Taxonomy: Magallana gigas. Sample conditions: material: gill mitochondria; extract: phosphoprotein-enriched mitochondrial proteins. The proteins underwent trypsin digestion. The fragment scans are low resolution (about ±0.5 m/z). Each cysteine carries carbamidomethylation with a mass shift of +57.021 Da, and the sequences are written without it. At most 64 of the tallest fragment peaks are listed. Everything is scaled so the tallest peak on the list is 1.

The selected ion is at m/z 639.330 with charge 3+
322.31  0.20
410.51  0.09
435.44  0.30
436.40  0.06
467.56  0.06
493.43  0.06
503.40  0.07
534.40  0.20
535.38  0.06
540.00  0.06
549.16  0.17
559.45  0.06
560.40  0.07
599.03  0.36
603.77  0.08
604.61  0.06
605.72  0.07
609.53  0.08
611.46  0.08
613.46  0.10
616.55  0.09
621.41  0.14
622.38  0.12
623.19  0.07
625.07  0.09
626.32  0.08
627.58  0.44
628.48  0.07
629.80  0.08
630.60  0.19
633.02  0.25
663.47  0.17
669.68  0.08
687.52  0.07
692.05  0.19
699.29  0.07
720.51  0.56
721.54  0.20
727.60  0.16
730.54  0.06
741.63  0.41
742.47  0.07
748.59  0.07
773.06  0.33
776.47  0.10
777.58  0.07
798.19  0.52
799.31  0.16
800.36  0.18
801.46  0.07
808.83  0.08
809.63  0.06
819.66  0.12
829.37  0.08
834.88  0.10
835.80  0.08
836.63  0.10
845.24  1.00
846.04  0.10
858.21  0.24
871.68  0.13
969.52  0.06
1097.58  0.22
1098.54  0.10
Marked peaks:
* 322.31 = y2
* 435.44 = y3
* 534.40 = y4
* 663.47 = y5
* 720.51 = y6
* 819.66 = y7
* 410.51 = y7^2+
* 845.24 = y15^2+
* 1097.58 = b10
* 599.03 = b11^2+
* 627.58 = b12^2+
* 692.05 = b13^2+
* 741.63 = b14^2+
* 798.19 = b15^2+
* 871.68 = b16^2+
* 493.43 = b5-H2O
* 436.40 = y3 M+1
* 535.38 = y4 M+1
* 721.54 = y6 M+1
* 1098.54 = b10 M+1
Suggested sequence: NLPSVDNLDEVGEVIFR (0.99)
Chemical formula: C84H134N22O29
Explained intensity: 54%
Cleavages seen: 8 of 16
Protein: Constitutive coactivator of PPAR-gamma-like protein 1-like protein (CGI_10003331, K1PD57)
Residues: 283-299